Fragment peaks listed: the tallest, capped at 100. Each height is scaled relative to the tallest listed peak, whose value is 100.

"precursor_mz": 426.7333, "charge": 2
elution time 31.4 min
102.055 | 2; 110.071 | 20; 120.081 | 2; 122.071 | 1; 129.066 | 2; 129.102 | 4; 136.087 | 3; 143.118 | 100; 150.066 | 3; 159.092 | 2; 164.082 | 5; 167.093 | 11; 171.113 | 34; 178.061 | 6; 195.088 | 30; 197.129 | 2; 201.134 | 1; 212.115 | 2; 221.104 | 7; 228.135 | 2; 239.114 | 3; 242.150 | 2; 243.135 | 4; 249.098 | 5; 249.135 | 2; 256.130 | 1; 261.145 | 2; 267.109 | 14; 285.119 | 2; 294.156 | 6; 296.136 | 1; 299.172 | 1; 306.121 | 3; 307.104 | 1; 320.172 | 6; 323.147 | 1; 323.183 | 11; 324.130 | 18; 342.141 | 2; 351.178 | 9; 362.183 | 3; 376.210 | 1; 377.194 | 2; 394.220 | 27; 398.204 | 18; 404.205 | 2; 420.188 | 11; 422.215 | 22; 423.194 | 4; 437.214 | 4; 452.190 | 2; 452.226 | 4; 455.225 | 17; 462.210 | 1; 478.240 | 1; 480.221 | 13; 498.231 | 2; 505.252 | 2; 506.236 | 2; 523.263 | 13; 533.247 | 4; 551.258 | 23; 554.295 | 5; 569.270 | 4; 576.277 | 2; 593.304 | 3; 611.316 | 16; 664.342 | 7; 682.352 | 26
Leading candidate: AVAGVGHEL
Confidence: high, 99%
Precursor error: +2.3 ppm | Matched intensity: 64% | Backbone bonds with an ion: 6 of 8 | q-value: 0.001 | Protein's organism: Homo sapiens | Stretches of unproven order: A1-V2, E8-L9
Labelled peaks:
* 261.145 = y2
* 398.204 = y3
* 455.225 = y4
* 554.295 = y5
* 611.316 = y6
* 682.352 = y7
* 171.113 = b2
* 242.150 = b3
* 299.172 = b4
* 243.135 = y2-H2O
* 437.214 = y4-H2O
* 593.304 = y6-H2O
* 664.342 = y7-H2O
* 143.118 = a2
* 129.066 = int. AG
* 167.093 = int. GH-CO
* 195.088 = int. GH
* 228.135 = int. VAG
* 239.114 = int. HE-CO
* 249.098 = int. HE-H2O
* 267.109 = int. HE
* 294.156 = int. VGH
* 306.121 = int. GHE-H2O
* 324.130 = int. GHE
* 351.178 = int. GVGH
* 102.055 = E immonium
* 110.071 = H immonium

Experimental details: Species of origin: Homo sapiens. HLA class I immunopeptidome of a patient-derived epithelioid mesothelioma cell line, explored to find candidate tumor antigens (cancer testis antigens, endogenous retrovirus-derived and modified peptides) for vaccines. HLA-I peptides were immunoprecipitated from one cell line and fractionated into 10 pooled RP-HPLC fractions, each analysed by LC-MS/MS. The samples were not digested with a protease. MS instrument: Orbitrap Fusion.